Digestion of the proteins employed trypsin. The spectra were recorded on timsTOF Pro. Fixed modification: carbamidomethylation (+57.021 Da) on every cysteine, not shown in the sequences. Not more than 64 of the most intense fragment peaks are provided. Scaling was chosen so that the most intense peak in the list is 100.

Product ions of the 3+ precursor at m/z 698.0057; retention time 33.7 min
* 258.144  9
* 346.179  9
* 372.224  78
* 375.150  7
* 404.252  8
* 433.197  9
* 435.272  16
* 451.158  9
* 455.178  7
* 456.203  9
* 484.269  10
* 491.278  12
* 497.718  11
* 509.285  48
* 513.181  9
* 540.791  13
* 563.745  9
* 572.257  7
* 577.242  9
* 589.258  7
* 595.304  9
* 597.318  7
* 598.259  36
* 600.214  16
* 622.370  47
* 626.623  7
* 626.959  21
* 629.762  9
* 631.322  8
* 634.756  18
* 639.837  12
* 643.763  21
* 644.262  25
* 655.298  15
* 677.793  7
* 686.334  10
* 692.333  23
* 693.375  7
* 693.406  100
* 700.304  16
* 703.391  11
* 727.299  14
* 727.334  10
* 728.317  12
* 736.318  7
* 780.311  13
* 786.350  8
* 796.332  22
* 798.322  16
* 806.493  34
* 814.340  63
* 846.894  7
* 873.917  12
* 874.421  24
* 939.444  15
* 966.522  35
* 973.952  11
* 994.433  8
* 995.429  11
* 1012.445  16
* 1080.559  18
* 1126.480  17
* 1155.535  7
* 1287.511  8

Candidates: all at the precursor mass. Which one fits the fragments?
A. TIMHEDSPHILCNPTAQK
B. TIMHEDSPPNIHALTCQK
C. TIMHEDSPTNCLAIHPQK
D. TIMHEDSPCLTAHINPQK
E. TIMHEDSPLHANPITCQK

C

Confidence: near certain, 99%
Peaks accounted for: 372.22 y3 +PQK | 509.29 y4 +H | 622.37 y5 +I | 693.41 y6 +A | 806.49 y7 +L | 966.52 y8 +C | 1080.56 y9 +N | 540.79 y9++ | 639.84 y11++ +PT | 873.92 y15++ | 939.44 y16++ +M | 626.62 y16+++ | 346.18 b3 +TIM | 727.30 b6 +HED | 814.34 b7 +S | 456.20 b8++ +P | 1012.45 b9 +T | 1126.48 b10 +N | 563.75 b10++ | 643.76 b11++ +C | 700.30 b12++ +L | 258.14 y2-NH3 | 631.32 y11-NH3++ | 796.33 b7-H2O | 994.43 b9-H2O | 497.72 b9-H2O++ | 634.76 b11-H2O++ | 786.35 a7 | 692.33 parent-NH3+++ | 435.27 int. LAIH | 513.18 int. MHED | 644.26 b11++ isotope | 874.42 y15++ isotope